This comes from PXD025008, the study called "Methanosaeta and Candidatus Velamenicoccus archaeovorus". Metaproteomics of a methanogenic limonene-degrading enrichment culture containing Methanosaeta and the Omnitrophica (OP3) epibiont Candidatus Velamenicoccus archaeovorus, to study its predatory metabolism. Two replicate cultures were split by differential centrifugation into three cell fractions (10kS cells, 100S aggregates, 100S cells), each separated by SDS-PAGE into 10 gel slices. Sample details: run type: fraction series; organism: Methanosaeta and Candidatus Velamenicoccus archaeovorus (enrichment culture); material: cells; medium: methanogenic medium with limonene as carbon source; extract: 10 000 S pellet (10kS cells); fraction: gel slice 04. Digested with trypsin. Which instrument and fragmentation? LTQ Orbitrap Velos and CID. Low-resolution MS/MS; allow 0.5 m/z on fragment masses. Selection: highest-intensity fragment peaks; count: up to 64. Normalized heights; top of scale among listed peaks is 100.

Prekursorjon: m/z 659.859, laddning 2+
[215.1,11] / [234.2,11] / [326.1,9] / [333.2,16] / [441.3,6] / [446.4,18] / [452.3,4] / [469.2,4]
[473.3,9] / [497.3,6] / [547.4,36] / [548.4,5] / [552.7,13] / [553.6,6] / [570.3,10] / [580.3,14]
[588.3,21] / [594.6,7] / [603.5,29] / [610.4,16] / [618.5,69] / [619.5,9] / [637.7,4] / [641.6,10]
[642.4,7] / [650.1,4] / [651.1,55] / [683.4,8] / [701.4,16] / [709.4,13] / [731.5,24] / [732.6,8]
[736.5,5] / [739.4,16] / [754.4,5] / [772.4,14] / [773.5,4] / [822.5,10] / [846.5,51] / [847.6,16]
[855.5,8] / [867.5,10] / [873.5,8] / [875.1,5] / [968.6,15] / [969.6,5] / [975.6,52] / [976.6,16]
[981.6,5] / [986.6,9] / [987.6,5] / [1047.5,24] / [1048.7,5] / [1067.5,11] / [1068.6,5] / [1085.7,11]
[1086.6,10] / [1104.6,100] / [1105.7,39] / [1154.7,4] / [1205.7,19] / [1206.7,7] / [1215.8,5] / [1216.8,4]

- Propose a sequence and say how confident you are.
  * ITEEDIATIVSK: 0.99

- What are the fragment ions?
  234.2 = y_2, 333.2 = y_3, 446.4 = y_4, 547.4 = y_5, 618.5 = y_6, 731.5 = y_7, 846.5 = y_8, 975.6 = y_9, 1104.6 = y_10, 1205.7 = y_11, 603.5 = y_11²⁺, 215.1 = b_2, 473.3 = b_4, 588.3 = b_5, 701.4 = b_6, 772.4 = b_7, 873.5 = b_8, 986.6 = b_9, 1085.7 = b_10, 326.1 = b_3-H2O, 570.3 = b_5-H2O, 683.4 = b_6-H2O, 754.4 = b_7-H2O, 855.5 = b_8-H2O, 968.6 = b_9-H2O, 1154.7 = b_11-H2O, 651.1 = p-H2O²⁺, 548.4 = y_5 13C, 619.5 = y_6 13C, 732.6 = y_7 13C, 773.5 = b_7 13C, 847.6 = y_8 13C, 969.6 = b_9-H2O 13C, 976.6 = y_9 13C, 987.6 = b_9 13C, 1105.7 = y_10 13C, 1206.7 = y_11 13C

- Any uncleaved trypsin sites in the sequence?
  Count: 0.

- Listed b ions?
  b2, b4, b5, b6, b7, b8, b9 and b10.

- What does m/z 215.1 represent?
  The signal at m/z 215.1 is annotated b_2: the first 2 residues (IT), charge 1+.

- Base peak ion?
  The peak at m/z 1104.6 is the ion y_10, which here means the last 10 residues (EEDIATIVSK), charge 1+.